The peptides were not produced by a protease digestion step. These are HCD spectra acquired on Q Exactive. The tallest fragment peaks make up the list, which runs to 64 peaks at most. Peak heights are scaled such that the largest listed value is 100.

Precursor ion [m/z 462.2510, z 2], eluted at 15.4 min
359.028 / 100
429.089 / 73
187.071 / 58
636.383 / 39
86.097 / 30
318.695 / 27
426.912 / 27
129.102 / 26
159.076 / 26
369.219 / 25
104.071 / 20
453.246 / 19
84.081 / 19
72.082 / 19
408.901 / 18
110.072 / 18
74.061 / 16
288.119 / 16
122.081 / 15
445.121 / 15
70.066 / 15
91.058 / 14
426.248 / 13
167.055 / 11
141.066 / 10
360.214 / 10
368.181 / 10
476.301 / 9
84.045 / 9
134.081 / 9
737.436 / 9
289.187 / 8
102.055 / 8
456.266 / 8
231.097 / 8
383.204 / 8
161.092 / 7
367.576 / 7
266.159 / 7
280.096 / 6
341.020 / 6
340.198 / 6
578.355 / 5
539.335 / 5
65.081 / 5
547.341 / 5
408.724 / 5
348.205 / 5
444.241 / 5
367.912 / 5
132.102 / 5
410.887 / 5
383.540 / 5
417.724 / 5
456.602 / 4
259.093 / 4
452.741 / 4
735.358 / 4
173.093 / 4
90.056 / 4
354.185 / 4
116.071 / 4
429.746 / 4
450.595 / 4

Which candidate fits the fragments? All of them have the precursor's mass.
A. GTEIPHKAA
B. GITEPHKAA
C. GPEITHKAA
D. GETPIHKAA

Select D (GETPIHKAA).

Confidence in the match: near certain
Assigned peaks: y1 = 90.056 | y2 = 161.092 | y3 = 289.187 | y4 = 426.248 | y5 = 539.335 | y6 = 636.383 | y6²⁺ = 318.695 | y7 = 737.436 | y7²⁺ = 369.219 | b2 = 187.071 | b3 = 288.119 | b8²⁺ = 417.724 | y7-H2O²⁺ = 360.214 | b8-H2O²⁺ = 408.724 | a2 = 159.076 | precursor-H2O²⁺ = 453.246 | internal-PIH = 348.205 | internal-PIHK = 476.301 | imm P = 70.066 | imm T = 74.061 | imm E-H2O = 84.045 | imm K-NH3 = 84.081 | imm L/I = 86.097 | imm E = 102.055 | imm H = 110.072